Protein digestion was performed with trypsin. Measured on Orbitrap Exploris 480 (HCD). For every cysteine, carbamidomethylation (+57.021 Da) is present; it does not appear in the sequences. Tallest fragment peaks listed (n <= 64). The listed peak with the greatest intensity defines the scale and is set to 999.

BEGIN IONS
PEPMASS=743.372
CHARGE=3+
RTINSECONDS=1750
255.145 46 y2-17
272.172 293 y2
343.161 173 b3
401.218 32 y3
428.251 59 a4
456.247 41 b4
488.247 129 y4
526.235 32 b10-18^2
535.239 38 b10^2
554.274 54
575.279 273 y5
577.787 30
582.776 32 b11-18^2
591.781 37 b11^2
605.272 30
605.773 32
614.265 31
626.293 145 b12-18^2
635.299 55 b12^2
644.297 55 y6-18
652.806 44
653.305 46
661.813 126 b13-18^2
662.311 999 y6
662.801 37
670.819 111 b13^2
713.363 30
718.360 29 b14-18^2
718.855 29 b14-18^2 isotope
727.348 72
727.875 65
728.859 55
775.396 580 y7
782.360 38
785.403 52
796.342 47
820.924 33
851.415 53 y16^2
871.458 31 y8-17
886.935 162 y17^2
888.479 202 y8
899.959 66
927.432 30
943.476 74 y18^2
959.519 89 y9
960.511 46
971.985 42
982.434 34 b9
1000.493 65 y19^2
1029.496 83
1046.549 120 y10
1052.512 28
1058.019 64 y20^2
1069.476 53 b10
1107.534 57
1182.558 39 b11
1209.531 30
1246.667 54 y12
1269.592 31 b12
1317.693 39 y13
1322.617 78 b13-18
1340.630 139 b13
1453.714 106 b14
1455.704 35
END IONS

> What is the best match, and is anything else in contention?
LDNLASCHASLSALLSSSEPR
Estimated confidence: 99%

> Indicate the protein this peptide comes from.
M18 family aminopeptidase (MXAN_2382, Q1D9S1), residues 253 to 273.

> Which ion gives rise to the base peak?
The peak at m/z 662.311 is the ion y6, which here means the last 6 residues (SSSEPR), charge 1+.

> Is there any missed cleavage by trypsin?
No.

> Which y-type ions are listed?
y2, y3, y4, y5, y6, y7, y8, y9, y10, y12, y13, y16, y17, y18, y19 and y20.